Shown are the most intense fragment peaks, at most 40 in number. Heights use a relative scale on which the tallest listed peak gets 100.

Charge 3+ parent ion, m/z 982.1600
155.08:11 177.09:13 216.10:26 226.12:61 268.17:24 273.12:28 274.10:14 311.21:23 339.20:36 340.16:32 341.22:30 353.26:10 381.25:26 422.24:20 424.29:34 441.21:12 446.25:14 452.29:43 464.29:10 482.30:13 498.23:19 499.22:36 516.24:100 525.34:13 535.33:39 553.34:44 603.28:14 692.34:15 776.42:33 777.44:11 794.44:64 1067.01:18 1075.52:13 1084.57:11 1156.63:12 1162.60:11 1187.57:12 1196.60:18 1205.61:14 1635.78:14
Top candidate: APGLITPGSPPPAQQNQYVHISSSPQNTG as its M+1 isotope
Estimated confidence: 90%
Explained intensity: 85% | Taxon: Homo sapiens | Precursor neutral mass: 2943.458 Da (M+1 peak)
Annotated peaks:
155.08 11 int. PG
177.09 13 y2
216.10 26 int. NT
226.12 61 b3
268.17 24 int. PGL
273.12 28 y3-H2O
274.10 14 y3-NH3
311.21 23 a4
339.20 36 b4
340.16 32 int. PQN
341.22 30 unknown
353.26 10 unknown
381.25 26 int. PGLI
422.24 20 unknown
424.29 34 a5
441.21 12 int. PQNT
446.25 14 unknown
452.29 43 b5
464.29 10 unknown
482.30 13 int. PGLIT
498.23 19 y5-H2O
499.22 36 y5-NH3
516.24 100 y5
525.34 13 a6
535.33 39 b6-H2O
553.34 44 b6
603.28 14 y6
692.34 15 unknown
776.42 33 b9-H2O
777.44 11 unknown
794.44 64 b9
1067.01 18 y20-NH3++
1075.52 13 y20++
1084.57 11 unknown
1156.63 12 b13
1162.60 11 b23-NH3++
1187.57 12 y23-NH3++
1196.60 18 unknown
1205.61 14 b24-H2O++
1635.78 14 unknown

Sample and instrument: The origin of the sample is Homo sapiens. Fragmentation by HCD.